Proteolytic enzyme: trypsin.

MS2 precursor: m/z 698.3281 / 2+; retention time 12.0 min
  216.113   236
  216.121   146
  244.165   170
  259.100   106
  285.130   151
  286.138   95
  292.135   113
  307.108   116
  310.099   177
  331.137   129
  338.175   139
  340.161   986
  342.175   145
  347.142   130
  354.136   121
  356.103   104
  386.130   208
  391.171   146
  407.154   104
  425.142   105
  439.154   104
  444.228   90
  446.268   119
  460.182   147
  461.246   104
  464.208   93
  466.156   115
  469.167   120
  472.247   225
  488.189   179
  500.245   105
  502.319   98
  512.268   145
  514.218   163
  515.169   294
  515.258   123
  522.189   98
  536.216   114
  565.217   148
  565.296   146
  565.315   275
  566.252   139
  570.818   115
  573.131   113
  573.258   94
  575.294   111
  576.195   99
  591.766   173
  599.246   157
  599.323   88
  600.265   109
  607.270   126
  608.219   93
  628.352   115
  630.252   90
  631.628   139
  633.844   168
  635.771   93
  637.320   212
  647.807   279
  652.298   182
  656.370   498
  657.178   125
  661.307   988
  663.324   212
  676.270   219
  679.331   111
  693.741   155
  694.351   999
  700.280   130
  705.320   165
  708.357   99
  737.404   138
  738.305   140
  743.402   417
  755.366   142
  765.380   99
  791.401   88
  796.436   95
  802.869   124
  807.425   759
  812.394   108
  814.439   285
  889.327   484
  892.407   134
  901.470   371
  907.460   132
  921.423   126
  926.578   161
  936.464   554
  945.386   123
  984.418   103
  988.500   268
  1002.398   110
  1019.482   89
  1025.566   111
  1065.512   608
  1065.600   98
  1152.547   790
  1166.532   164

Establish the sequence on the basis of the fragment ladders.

The precursor, m/z 698.3281 with charge state 2+, has neutral mass 1394.642 Da.

y ladder, starting at 19.018 for water plus a proton, read from the C-terminus:
y2 338.175: +319.157 = a gap that may be R + Y (this step gives no order)
y4 565.315: +227.140 = a gap that may be A + R, or L/I + N, or Q + V (this step gives no order)
y5 694.351: +129.036 = E
y6 807.425: +113.074 = L/I
y7 936.464: +129.039 = E
y8 1065.512: +129.048 = E
y9 1152.547: +87.035 = S
MH+ - last y ion: 243.10 = W with the terminal +57.02

We read the b series from the N-terminus, starting from a proton (1.007):
b ion 331.137: +330.130 = a gap (residues unknown)
b ion 460.182: +129.045 = E
b ion 945.386: +485.204 = a gap (residues unknown)
Subtracting water and the last b ion from MH+: 432.25 = a gap (residues unknown)

From b 945.386, y 565.315 and the neutral mass: 114.04 = N
From b 945.386, y 338.175 and the neutral mass: 113.10 = L/I

Together the steps give [+57.0215]-WSEELENL(319.157 Da), with each open stretch written as its mass. Any L could be I.

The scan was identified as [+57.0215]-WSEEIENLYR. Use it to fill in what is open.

319.157: YR, 319.164 by calculation
The peptide's calculated mass is 1394.647 Da.

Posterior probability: 0.85
Matched peaks: 338.175 y2 | 565.315 y4 | 694.351 y5 | 807.425 y6 | 936.464 y7 | 1065.512 y8 | 1152.547 y9 | 331.137 b2 | 460.182 b3 | 945.386 b7 | 216.113 a1